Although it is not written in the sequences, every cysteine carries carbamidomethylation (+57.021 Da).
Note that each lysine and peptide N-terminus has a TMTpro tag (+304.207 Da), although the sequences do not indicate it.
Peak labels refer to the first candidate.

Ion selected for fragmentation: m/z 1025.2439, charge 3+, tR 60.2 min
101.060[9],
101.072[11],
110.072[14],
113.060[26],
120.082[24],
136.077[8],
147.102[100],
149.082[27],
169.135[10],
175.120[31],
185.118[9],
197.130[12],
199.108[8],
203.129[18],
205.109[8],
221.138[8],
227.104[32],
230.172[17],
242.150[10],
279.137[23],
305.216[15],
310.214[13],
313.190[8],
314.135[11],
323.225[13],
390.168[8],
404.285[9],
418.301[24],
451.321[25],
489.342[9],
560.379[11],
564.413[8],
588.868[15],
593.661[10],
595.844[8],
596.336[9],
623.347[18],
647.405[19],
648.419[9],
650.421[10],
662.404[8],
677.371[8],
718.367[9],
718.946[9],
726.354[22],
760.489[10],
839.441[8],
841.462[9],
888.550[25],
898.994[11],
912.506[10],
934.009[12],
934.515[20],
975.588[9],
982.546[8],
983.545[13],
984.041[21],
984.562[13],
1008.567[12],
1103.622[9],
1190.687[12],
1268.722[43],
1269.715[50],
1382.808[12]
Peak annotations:
mz,ion
175.120,y1
718.367,y6
1268.722,y11
418.301,b1
489.342,b2
560.379,b3
647.405,b4
760.489,b5
888.550,b6
975.588,b7
1103.622,b8
1190.687,b9
934.009,y16-NH3++
1269.715,b10-H2O
310.214,int(LPV)
313.190,int(IQA)
314.135,int(SPE)
390.168,int(PEY)
101.072,imm Q
136.077,imm Y
305.216,tag ion
934.515,y16-NH3++ 13C
Candidates:
1) IAASLQSQSPEYLLPVLIQAAQLCR: 0.99
Precursor mass error: +4.3 ppm
Explained intensity: 36%
Cleavages seen: 12 of 24
Organism: Mus musculus
Order not fixed by the main ion series: P10-L14, P15-Q19, A20-C24

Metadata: Sample: Mus musculus. Conditions of this sample: material: medial prefrontal cortex. The peptides result from digestion with trypsin. Data acquired on Orbitrap Fusion Lumos.